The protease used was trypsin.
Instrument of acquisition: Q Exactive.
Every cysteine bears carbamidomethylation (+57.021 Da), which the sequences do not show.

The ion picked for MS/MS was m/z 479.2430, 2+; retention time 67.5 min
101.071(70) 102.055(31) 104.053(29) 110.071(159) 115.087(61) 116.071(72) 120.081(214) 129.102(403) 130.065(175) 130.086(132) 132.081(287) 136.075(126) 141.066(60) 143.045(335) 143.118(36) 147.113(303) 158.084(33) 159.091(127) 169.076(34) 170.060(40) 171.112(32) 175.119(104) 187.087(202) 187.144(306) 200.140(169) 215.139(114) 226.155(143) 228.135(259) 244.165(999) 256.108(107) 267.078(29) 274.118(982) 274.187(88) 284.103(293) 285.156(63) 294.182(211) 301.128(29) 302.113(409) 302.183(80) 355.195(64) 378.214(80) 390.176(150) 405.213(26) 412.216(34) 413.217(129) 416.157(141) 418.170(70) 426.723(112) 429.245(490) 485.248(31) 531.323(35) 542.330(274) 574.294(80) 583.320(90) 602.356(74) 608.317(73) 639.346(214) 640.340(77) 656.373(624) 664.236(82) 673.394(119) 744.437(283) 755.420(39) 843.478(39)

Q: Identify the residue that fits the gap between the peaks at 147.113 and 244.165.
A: Spacing 97.052 -> proline (P), residue mass 97.053.

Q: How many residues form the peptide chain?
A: Number of residues: 8.

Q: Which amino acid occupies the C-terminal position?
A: Lysine, i.e. K.

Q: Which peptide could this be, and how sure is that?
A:
1. DWNIGQPK	near certain, 99%

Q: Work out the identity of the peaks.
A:
m/z 101.071: Q immonium
m/z 129.102: y1-H2O
m/z 130.086: y1-NH3
m/z 143.118: IG-CO internal
m/z 147.113: y1
m/z 159.091: W immonium
m/z 171.112: IG internal
m/z 200.140: NI-CO internal
m/z 226.155: y2-H2O
m/z 228.135: NI internal
m/z 244.165: y2
m/z 274.118: a2
m/z 284.103: b2-H2O
m/z 285.156: NIG internal
m/z 301.128: WN internal
m/z 302.113: b2
m/z 355.195: y3-NH3
m/z 412.216: y4-NH3
m/z 413.217: y7-NH3++
m/z 416.157: b3
m/z 429.245: y4
m/z 542.330: y5
m/z 639.346: y6-NH3
m/z 656.373: y6

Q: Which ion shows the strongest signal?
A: At m/z 244.165 the ion is y2, which denotes the last 2 residues (PK), charge 1+.